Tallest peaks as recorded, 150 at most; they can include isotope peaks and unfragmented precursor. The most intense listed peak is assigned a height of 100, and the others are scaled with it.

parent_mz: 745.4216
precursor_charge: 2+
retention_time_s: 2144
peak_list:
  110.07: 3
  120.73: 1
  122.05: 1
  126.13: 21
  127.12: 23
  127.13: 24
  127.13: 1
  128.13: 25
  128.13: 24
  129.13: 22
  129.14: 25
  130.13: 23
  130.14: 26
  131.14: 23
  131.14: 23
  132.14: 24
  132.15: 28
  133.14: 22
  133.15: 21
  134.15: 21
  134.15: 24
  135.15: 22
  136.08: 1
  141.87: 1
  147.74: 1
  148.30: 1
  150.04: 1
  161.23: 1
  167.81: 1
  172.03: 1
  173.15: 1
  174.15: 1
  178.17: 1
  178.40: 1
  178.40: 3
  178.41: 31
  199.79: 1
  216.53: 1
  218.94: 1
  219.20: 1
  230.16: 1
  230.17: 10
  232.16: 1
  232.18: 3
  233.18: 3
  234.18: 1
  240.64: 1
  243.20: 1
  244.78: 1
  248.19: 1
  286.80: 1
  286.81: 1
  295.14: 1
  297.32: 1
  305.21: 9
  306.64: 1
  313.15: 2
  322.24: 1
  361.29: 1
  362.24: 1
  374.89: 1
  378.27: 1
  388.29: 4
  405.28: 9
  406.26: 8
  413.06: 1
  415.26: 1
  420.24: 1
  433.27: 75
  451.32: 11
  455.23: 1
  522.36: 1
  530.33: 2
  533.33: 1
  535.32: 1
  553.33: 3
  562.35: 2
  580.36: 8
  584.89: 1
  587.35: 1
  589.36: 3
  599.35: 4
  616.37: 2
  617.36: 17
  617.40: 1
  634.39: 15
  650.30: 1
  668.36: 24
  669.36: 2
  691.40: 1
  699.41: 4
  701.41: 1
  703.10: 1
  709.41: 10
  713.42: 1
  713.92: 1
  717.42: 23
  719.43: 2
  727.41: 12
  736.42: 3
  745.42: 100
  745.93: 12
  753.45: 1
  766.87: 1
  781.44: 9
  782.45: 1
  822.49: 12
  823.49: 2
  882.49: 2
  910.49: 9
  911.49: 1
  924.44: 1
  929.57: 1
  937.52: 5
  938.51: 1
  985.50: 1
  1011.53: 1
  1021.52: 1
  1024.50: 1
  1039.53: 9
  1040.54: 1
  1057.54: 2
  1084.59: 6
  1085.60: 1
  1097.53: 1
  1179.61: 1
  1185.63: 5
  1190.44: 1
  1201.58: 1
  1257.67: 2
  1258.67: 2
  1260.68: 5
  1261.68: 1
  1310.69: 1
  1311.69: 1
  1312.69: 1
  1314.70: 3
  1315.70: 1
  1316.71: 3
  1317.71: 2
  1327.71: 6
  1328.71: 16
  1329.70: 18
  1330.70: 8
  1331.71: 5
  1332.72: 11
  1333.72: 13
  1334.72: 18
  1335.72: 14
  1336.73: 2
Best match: [+304.2071]-TFDLEEK[+304.2071] - 0.80; alternatively [+304.2071]-TFDIEEK[+304.2071] - 0.20
Neutral mass: 1488.829 Da
Assigned peaks, assuming the first:
| m/z | ion |
|---|---|
| 126.13 | reporter ion |
| 127.12 | reporter ion |
| 127.13 | reporter ion |
| 127.13 | reporter ion |
| 128.13 | reporter ion |
| 128.13 | reporter ion |
| 129.13 | reporter ion |
| 129.14 | reporter ion |
| 130.13 | reporter ion |
| 130.14 | reporter ion |
| 131.14 | reporter ion |
| 131.14 | reporter ion |
| 132.14 | reporter ion |
| 132.15 | reporter ion |
| 133.14 | reporter ion |
| 133.15 | reporter ion |
| 134.15 | reporter ion |
| 134.15 | reporter ion |
| 135.15 | reporter ion |
| 305.21 | cleaved tag |
| 378.27 | a1+ |
| 406.26 | b1+ |
| 451.32 | y1+ |
| 535.32 | b2-H2O+ |
| 553.33 | b2+ |
| 562.35 | y2-H2O+ |
| 580.36 | y2+ |
| 668.36 | b3+ |
| 669.36 | b3+ isotope |
| 691.40 | y3-H2O+ |
| 709.41 | y3+ |
| 736.42 | precursor-H2O++ |
| 745.42 | precursor++ |
| 745.93 | precursor++ isotope |
| 753.45 | a4+ |
| 781.44 | b4+ |
| 782.45 | b4+ isotope |
| 822.49 | y4+ |
| 823.49 | y4+ isotope |
| 882.49 | a5+ |
| 910.49 | b5+ |
| 911.49 | b5+ isotope |
| 937.52 | y5+ |
| 1011.53 | a6+ |
| 1021.52 | b6-H2O+ |
| 1039.53 | b6+ |
| 1040.54 | b6+ isotope |
| 1084.59 | y6+ |
| 1085.60 | y6+ isotope |

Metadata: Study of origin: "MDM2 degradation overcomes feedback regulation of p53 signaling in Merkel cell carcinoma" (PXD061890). Derived from Homo sapiens. Enzymatic digestion was performed using trypsin. The fragmentation method was HCD, and the measurements were made on Orbitrap Fusion Lumos.